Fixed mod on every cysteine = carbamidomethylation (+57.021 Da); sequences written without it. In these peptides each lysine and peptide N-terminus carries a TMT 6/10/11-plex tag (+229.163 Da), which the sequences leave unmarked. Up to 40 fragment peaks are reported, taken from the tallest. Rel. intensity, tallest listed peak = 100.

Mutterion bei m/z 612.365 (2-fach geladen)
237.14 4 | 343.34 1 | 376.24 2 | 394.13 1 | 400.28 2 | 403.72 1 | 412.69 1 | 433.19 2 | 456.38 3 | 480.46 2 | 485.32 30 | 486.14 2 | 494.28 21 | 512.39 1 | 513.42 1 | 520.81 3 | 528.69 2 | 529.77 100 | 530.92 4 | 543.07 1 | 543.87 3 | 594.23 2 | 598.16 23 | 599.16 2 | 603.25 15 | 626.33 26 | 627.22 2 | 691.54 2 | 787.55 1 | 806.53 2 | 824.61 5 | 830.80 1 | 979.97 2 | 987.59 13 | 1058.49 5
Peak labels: 237.14 [y(2)], 598.16 [y(5)], 456.38 [b(2)], 626.33 [b(4)], 824.61 [b(6)], 987.59 [b(7)], 1058.49 [b(8)], 485.32 [a(3)], 603.25 [parent-H2O^2], 599.16 [y(5)+i], 627.22 [b(4)+i]
First choice: LLGLPTYAF
Confidence: 0.99
Competing matches: none in contention
PTMs: only the fixed ones
Calculated monoisotopic mass: 1222.7165 Da
Species: Paratrimastix pyriformis
Termini: one end was not made by the enzyme

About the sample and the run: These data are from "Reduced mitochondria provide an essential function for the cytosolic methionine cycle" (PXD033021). Sample: Paratrimastix pyriformis. Conditions of this sample: material: cells; tmt channels: differential centrifugation subcellular fractions (LOPIT). The protease here was trypsin. Fragmentation: CID; instrument: Orbitrap Fusion. Expect fragment mass errors of up to 0.5 m/z.